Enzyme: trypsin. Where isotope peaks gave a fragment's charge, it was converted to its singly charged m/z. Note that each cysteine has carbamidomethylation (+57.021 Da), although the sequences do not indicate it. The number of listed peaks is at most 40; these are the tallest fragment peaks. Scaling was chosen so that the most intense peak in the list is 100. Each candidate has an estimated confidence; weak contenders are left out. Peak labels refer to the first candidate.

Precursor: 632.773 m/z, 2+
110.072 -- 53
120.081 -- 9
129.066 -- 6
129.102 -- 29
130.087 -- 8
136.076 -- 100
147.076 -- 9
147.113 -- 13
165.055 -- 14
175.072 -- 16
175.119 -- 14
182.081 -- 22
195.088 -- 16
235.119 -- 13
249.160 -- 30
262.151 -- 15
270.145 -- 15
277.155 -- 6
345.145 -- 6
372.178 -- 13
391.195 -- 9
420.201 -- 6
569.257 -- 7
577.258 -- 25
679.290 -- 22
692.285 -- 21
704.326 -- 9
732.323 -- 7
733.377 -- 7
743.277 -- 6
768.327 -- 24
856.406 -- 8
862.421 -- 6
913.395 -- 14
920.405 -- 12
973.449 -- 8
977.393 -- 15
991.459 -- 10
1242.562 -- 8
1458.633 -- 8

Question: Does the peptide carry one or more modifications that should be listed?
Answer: Yes, the peptide is modified: oxidation on M7.

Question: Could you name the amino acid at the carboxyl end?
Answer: Y (tyrosine).

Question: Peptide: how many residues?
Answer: 11 amino acid residues.

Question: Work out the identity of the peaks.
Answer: y(1) +Y (182.081), y(2) +Y (345.145), y(6) (743.277), y(8) +PH (977.393), b(2) +SS (175.072), b(9) (920.405), y(8)-CH4SO (913.395), b(3)-H2O (270.145), b(9)-CH4SO (856.406), a(2) (147.076), int(PHH) (372.178), immonium H (110.072), immonium Y (136.076)

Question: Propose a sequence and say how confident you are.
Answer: SSLPHHM[Oxidation]GGYY - 0.98

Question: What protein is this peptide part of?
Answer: Protein lingerer isoform X1 (LOC118279234, A0A9R0DW11, Spodoptera frugiperda), residues 744 to 754; number of other genes with the same peptide: 1.

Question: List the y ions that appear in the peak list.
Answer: y1, y2, y6 and y8.

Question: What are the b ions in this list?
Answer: b2 and b9.

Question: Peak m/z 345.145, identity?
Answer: At m/z 345.145: y(2), corresponding to the last 2 residues (YY), charge 1+.